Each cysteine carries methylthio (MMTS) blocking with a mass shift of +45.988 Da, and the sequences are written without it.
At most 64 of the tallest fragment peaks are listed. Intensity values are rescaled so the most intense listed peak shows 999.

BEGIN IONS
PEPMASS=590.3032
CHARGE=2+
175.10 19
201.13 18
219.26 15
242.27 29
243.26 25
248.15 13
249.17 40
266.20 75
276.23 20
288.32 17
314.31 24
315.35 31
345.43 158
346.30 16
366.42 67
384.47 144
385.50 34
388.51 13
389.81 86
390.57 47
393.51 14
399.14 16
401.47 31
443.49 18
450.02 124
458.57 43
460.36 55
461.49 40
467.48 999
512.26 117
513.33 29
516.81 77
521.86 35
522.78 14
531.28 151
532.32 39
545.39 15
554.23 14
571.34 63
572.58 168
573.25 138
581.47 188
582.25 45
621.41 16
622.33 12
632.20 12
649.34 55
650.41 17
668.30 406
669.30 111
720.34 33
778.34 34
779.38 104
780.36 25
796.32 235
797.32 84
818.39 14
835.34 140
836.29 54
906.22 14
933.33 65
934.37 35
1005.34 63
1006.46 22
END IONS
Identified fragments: 345.43: y3 +AVR, 460.36: y4 +D, 531.28: y5 +A, 266.20: y5++, 668.30: y6 +H, 796.32: y7 +Q, 933.33: y8 +H, 467.48: y8++, 516.81: y9++ +V, 384.47: b3 +FVH, 512.26: b4 +Q, 649.34: b5 +H, 720.34: b6 +A, 835.34: b7 +D, 1005.34: b9 +AV, 778.34: y7-H2O, 779.38: y7-NH3, 389.81: y7-H2O++, 581.47: parent-H2O++, 385.50: b3 isotope, 532.32: y5 isotope, 669.30: y6 isotope, 780.36: y7-NH3 isotope, 797.32: y7 isotope, 836.29: b7 isotope, 934.37: y8 isotope, 1006.46: b9 isotope
Shortlist:
1) FVHQHADAVR (near certain, 99%)
Mass error: -2.2 ppm
Explained intensity: 74%
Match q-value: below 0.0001
Protein match: Ferritin (Fer1, K9UVP3)
Organism: Bemisia tabaci
Neutral mass: 1178.592 Da
Residues the ladder does not order: A8-V9

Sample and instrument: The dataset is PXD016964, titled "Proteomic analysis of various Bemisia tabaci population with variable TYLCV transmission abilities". The sample under study is from Bemisia tabaci. Sample conditions: material: whole adult insects; medium: cotton seedlings. The protein sample was treated with trypsin for digestion. Which instrument? LTQ Orbitrap Velos. Fragment m/z values are accurate only to about 0.5.